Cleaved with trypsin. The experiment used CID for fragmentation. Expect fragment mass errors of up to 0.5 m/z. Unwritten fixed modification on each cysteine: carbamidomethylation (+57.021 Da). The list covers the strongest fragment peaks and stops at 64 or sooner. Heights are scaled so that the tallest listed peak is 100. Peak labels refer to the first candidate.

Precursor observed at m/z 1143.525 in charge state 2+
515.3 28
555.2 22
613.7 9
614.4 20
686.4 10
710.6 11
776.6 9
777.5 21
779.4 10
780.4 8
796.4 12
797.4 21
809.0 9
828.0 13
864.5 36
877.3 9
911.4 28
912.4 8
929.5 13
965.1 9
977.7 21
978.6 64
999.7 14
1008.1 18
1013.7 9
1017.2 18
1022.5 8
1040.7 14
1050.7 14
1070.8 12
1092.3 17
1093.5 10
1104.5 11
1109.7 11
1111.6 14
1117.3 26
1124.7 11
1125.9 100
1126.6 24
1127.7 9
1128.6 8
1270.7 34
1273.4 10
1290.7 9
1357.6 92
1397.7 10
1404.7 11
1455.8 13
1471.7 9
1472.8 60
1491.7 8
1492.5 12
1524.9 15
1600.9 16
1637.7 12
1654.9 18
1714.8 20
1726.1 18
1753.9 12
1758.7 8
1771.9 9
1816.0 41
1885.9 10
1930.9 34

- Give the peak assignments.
  1357.6: y11; 978.6: y8; 1472.8: y12; 1816.0: y15; 864.5: y7; 1930.9: y16; 1270.7: y10; 911.4: b8-H2O; 515.3: y4; 555.2: b5-NH3; 777.5: y6; 797.4: b7-NH3; 1714.8: y14; 614.4: y5; 1600.9: y13; 929.5: b8; 796.4: b7-H2O; 1404.7: b12-H2O; 1885.9: b16; 686.4: b6; 1771.9: b15; 1290.7: b11-H2O; 1491.7: b13-H2O; 1022.5: y17²⁺

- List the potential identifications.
    QNIDTNQDSEYNSYVNFVK(+8.01) [0.99]